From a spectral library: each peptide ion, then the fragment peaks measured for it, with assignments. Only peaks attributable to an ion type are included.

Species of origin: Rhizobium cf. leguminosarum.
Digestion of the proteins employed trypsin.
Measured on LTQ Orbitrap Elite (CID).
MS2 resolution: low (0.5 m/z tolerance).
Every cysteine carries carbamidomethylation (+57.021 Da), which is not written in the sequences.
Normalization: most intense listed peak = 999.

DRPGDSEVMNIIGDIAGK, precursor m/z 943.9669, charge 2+
	(388.17, 96) "y4"
	(426.09, 75) "b4"
	(541.15, 272) "b5"
	(560.19, 177) "y6"
	(673.35, 124) "y7"
	(757.28, 67) "b7"
	(808.49, 66) "y16^2"
	(856.28, 108) "b8"
	(877.47, 66) "y17-18^2"
	(886.44, 999) "y17^2"
	(900.43, 99) "y9"
	(934.92, 96) "precursor-18^2"
	(987.42, 100) "b9"
	(988.24, 67) "b9 isotope"
	(1031.39, 67) "y10"
	(1101.40, 91) "b10"
	(1130.54, 80) "y11"
	(1186.48, 104) "a11"
	(1214.46, 198) "b11"
	(1299.61, 85) "a12"
	(1327.56, 383) "b12"
	(1328.57, 124) "b12 isotope"
	(1346.71, 503) "y13"
	(1347.64, 189) "y13 isotope"
	(1384.62, 83) "b13"
	(1499.71, 294) "b14"
	(1612.73, 198) "b15"
	(1613.72, 67) "b15 isotope"
	(1615.68, 168) "y16"
	(1683.75, 165) "b16"
	(1684.84, 109) "b16 isotope"
Certainty: very strong

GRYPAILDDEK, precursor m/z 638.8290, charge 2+
	(275.91, 290) "y2"
	(391.01, 235) "y3"
	(506.07, 122) "y4"
	(517.10, 523) "a5"
	(545.10, 96) "b5"
	(619.12, 144) "y5"
	(630.13, 519) "precursor-18^2"
	(658.25, 221) "b6"
	(732.18, 134) "y6"
	(771.30, 207) "b7"
	(772.36, 125) "b7 isotope"
	(803.20, 172) "y7"
	(886.39, 385) "b8"
	(887.35, 198) "b8 isotope"
	(900.31, 122) "y8"
	(1001.37, 999) "b9"
	(1002.37, 534) "b9 isotope"
	(1063.45, 120) "y9"
	(1064.45, 76) "y9 isotope"
	(1130.40, 289) "b10"
	(1131.37, 237) "b10 isotope"
Certainty: very strong

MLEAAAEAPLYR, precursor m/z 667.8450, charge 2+
	(374.03, 111) "b3"
	(445.05, 197) "b4"
	(488.10, 115) "a5"
	(516.14, 368) "b5"
	(548.18, 883) "y4"
	(549.21, 283) "y4 isotope"
	(587.17, 546) "b6"
	(588.04, 106) "b6 isotope"
	(619.21, 906) "y5"
	(620.02, 105) "y5 isotope"
	(658.68, 858) "precursor-18^2"
	(716.21, 490) "b7"
	(717.15, 128) "b7 isotope"
	(748.29, 649) "y6"
	(749.34, 128) "y6 isotope"
	(787.23, 587) "b8"
	(788.30, 226) "b8 isotope"
	(819.35, 999) "y7"
	(820.31, 453) "y7 isotope"
	(890.38, 410) "y8"
	(891.35, 145) "y8 isotope"
	(961.44, 235) "y9"
	(1090.50, 256) "y10"
	(1091.43, 102) "y10 isotope"
	(1160.44, 122) "b11"
Certainty: strong

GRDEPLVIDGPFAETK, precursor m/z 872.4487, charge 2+
	(328.92, 35) "b3"
	(448.03, 55) "y4"
	(458.01, 123) "b4"
	(668.11, 61) "b6"
	(692.21, 39) "y6"
	(731.28, 72) "y7-18"
	(739.18, 32) "a7"
	(749.21, 872) "y7"
	(750.27, 359) "y7 isotope"
	(767.21, 200) "b7"
	(768.34, 79) "b7 isotope"
	(846.29, 35) "y8-18"
	(880.40, 72) "b8"
	(881.30, 34) "b8 isotope"
	(977.45, 154) "y9"
	(995.38, 999) "b9"
	(996.37, 460) "b9 isotope"
	(1052.46, 41) "b10"
	(1076.47, 61) "y10"
	(1286.65, 109) "y12"
	(1287.61, 73) "y12 isotope"
	(1296.62, 72) "b12"
	(1367.55, 72) "b13"
	(1368.64, 41) "b13 isotope"
	(1415.51, 62) "y13"
	(1416.64, 40) "y13 isotope"
	(1496.70, 178) "b14"
	(1497.59, 133) "b14 isotope"
	(1597.76, 35) "b15"
	(1598.76, 39) "b15 isotope"
Certainty: very strong

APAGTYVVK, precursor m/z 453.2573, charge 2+
	(140.90, 65) "a2"
	(168.92, 82) "b2"
	(239.92, 38) "b3"
	(369.05, 28) "y7^2"
	(408.64, 36) "y8-18^2"
	(417.60, 999) "y8^2"
	(444.04, 522) "precursor-18^2"
	(591.19, 48) "y5-18"
	(592.16, 12) "y5-18 isotope"
	(609.24, 26) "y5"
	(660.18, 39) "b7"
	(661.15, 13) "b7 isotope"
	(666.29, 144) "y6"
	(667.21, 64) "y6 isotope"
	(737.35, 407) "y7"
	(738.35, 162) "y7 isotope"
	(759.34, 45) "b8"
	(760.29, 17) "b8 isotope"
Certainty: very strong